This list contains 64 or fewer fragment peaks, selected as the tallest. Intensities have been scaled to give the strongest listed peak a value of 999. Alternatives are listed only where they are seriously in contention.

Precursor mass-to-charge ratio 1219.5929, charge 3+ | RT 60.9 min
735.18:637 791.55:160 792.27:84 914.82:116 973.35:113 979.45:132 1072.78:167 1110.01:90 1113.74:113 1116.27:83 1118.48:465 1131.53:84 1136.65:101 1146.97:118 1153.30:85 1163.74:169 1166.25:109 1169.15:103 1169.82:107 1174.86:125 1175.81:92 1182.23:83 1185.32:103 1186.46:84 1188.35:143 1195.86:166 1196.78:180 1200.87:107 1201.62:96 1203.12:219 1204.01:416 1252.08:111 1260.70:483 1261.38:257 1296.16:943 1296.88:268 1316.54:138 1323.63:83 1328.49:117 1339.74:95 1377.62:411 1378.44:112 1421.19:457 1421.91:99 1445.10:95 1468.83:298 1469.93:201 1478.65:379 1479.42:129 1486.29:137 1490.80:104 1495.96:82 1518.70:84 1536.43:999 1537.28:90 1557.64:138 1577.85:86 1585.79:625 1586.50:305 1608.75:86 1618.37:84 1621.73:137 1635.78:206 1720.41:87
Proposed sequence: SALDVVDDSYAN[+0.9840]GIYDEFVIPSVITKENGEPVAK at M+1 0.75; else SALDVVDDSYANGIYDEFVIPSVITKEN[+0.9840]GEPVAK at M+1 0.10; else none of these 0.15
From protein: 2,3-bisphosphoglycerate-independent phosphoglycerate mutase (gpmI, P39773); Protein's organism: Bacillus subtilis
Matched peaks (top candidate):
- y10, 1072.78
- y14, 1468.83
- y14(2+), 735.18
- y21(2+), 1174.86
- y22(2+), 1203.12
- y23(2+), 1260.70
- y24(2+), 1296.16
- y25(2+), 1377.62
- y26(2+), 1421.19
- y27(2+), 1478.65
- y28(2+), 1536.43
- y29(2+), 1585.79
- y30(2+), 1635.78
- b11, 1136.65
- b29(2+), 1557.64
- b30(2+), 1621.73
- y17(2+) or b17(2+), 914.82
- y18(2+) or b18-18(2+), 979.45
- y20(2+) or b11-18, 1118.48
- y14 iso1, 1469.93

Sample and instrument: The sample originates from Bacillus subtilis subsp. subtilis str. 168. Experimental condition: strain: 168 trp+; material: cells (intracellular proteins); extract: Arg-C digest; method: LTQ Orbitrap Elite, CID. Fragmentation = CID. Fragments were measured at unit resolution, so match them within 0.5 m/z.